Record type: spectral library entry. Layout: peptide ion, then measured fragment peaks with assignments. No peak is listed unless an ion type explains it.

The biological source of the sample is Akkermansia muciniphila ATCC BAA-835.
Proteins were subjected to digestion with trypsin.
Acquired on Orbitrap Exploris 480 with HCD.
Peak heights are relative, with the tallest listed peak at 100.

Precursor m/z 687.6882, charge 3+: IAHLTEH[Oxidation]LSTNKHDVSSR
110.071 | 33 = imm. H
157.133 | 6 = a2
175.119 | 5 = y1
185.128 | 4 = b2
209.104 | 10 = int AH
223.155 | 7 = int HL-CO
251.150 | 12 = int HL
304.176 | 4 = b3-H2O
322.187 | 49 = b3
349.183 | 6 = y3
350.672 | 18 = y6++
407.276 | 5 = a4
414.720 | 3 = y7++
435.271 | 11 = b4
448.251 | 17 = y4
471.740 | 3 = y8++
497.236 | 3 = int LTEH[Oxidation]
522.266 | 2 = y9++
563.278 | 20 = y5
622.324 | 2 = y11++
626.313 | 100 = y16+++
649.993 | 27 = y17+++
681.686 | 11 = p-H2O+++
690.334 | 4 = y12-NH3++
698.848 | 5 = y12++
700.337 | 33 = y6
763.372 | 10 = y13++
804.890 | 6 = y14-H2O++
805.384 | 10 = y14-NH3++
807.407 | 4 = b14++
813.895 | 70 = y14++
818.418 | 4 = b7
828.435 | 6 = y7
861.433 | 7 = y15-H2O++
861.929 | 12 = y15-NH3++
870.438 | 54 = y15++
931.495 | 3 = b8
938.967 | 13 = y16++
942.474 | 4 = y8
974.482 | 3 = y17++
1043.520 | 3 = y9
1130.556 | 3 = y10
1233.612 | 2 = b11
Chance of being right: 0.90

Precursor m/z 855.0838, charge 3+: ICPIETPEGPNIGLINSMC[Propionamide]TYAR
136.075 | 9 = imm. Y
175.119 | 16 = y1
183.149 | 22 = int PI-CO
211.144 | 15 = int PI
212.103 | 12 = int PN
228.135 | 9 = int NI
246.156 | 12 = y2
314.154 | 15 = b3
340.187 | 24 = int PIE
409.221 | 11 = y3
441.235 | 18 = int PIET
443.195 | 8 = int CPIE
495.219 | 13 = int PEGPN
510.268 | 20 = y4
556.280 | 15 = b5
608.300 | 19 = int PEGPNI
639.317 | 12 = b6-H2O
657.327 | 22 = b6
667.329 | 7 = int PIETPE
684.312 | 43 = y5
815.352 | 27 = y6
902.385 | 43 = y7
953.963 | 10 = y17++
999.396 | 15 = y8-NH3
1016.427 | 100 = y8
1112.487 | 12 = y9-NH3
1129.509 | 41 = y9
1151.523 | 10 = b11
1242.608 | 10 = y10
1282.601 | 10 = y11-NH3
1299.621 | 34 = y11
1300.620 | 41 = y11 13C
1321.641 | 11 = b13
1434.719 | 8 = b14
1435.727 | 9 = b14 13C
Chance of being right: 0.90

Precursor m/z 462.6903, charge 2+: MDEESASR
104.053 | 65 = imm. M
175.119 | 34 = y1
219.079 | 15 = a2
245.077 | 7 = int DE
245.127 | 9 = y2-NH3
247.075 | 31 = b2
262.153 | 4 = y2
333.190 | 7 = y3
376.117 | 7 = b3
420.221 | 44 = y4
531.247 | 4 = y5-H2O
549.263 | 34 = y5
660.292 | 14 = y6-H2O
678.305 | 71 = y6
775.317 | 9 = y7-H2O
793.332 | 100 = y7
Chance of being right: 0.99